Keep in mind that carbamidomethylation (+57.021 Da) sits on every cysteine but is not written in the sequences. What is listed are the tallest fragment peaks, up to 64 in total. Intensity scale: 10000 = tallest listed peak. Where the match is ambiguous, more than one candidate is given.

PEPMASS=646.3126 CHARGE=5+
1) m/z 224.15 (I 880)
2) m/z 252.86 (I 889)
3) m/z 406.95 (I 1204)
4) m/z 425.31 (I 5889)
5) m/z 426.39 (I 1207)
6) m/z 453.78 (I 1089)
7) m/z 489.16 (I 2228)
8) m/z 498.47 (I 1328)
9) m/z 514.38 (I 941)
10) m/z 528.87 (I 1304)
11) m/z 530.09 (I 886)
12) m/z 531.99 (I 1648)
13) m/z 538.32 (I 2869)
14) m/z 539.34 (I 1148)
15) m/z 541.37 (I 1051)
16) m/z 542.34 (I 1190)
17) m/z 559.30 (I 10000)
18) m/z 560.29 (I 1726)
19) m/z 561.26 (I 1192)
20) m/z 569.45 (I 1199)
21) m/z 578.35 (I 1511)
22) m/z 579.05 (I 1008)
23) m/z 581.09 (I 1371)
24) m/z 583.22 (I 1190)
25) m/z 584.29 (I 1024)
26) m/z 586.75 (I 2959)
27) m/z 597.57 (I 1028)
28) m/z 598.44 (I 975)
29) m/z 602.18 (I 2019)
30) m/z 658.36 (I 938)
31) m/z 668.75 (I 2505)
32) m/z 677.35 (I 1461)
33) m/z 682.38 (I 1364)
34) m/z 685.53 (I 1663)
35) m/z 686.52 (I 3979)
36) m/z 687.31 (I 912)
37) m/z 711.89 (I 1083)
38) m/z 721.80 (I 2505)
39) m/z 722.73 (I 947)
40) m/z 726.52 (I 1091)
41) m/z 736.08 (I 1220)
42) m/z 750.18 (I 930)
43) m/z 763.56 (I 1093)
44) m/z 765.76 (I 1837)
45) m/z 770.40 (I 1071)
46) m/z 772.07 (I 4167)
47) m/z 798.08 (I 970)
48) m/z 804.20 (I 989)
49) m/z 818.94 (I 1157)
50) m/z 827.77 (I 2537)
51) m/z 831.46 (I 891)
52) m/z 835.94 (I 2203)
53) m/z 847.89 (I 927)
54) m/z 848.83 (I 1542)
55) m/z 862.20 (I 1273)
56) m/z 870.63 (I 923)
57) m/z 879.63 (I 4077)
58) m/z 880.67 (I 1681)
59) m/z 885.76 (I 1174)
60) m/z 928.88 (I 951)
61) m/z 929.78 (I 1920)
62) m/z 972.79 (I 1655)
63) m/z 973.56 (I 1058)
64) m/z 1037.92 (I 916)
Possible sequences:
- KSVEDLRNNVESVSQTSSSTFEYITQLK and a calcium ion in place of two protons (+37.947 Da), position not fixed by the fragments - 40%
Assignments:
489.16 → y4
528.87 → b9^2
559.30 → b5
560.29 → b5 isotope
578.35 → b10^2
602.18 → y5
686.52 → b12^2
736.08 → b13^2
772.07 → y13^2
835.94 → y14^2
879.63 → y15^2

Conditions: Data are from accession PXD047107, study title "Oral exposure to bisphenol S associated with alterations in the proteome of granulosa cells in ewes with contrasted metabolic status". Sampled organism(s): Ovis aries. Recorded for this sample: strain: Ile-de-France; material: granulosa cells from preovulatory follicles; fraction: gel band 2. The digest was prepared with trypsin. The mass spectrometer was LTQ Orbitrap Velos. Fragments were measured at unit resolution, so match them within 0.5 m/z.